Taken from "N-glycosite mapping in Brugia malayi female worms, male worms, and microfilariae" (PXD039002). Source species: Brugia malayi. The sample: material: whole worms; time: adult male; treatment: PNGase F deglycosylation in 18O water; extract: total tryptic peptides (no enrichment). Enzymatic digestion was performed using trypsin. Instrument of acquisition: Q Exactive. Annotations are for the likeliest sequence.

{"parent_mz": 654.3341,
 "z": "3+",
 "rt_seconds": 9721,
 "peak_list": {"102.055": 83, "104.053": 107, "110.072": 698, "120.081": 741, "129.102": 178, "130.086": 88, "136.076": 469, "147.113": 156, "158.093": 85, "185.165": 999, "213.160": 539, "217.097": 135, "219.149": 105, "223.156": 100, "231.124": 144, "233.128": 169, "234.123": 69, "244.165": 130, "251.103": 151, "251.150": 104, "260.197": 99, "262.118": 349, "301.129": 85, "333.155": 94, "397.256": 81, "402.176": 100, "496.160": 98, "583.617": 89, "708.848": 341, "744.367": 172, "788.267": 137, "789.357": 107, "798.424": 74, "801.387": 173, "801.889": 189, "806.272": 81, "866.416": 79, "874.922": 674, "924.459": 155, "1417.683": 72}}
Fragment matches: 185.165 is a2+; 120.081 is Imm-F; 110.072 is Imm-H; 874.922 is y14++; 213.160 is b2+; 136.076 is Imm-Y; 262.118 is int FN; 708.848 is y11++; 801.889 is y13++ isotope; 129.102 is y1-H2O+; 801.387 is y13++; 744.367 is y12++; 147.113 is y1+; 924.459 is y15++; 251.150 is int HI; 402.176 is int HTY; 223.156 is int HI-CO; 260.197 is y2+; 333.155 is int FNA; 583.617 is y14+++; 130.086 is y1-NH3+; 301.129 is int YH; 397.256 is y3+; 866.416 is y14-NH3++; 798.424 is y6+; 234.123 is int FN-CO
Best hit: IVFNAPYDDKHTYHIK, 0.99
Chemical formula: C92H133N23O25
Backbone bonds with an ion: 9 of 15
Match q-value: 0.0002
Neutral mass: 1959.980 Da
Residues whose order the peaks leave open: P6-K10, H11-Y13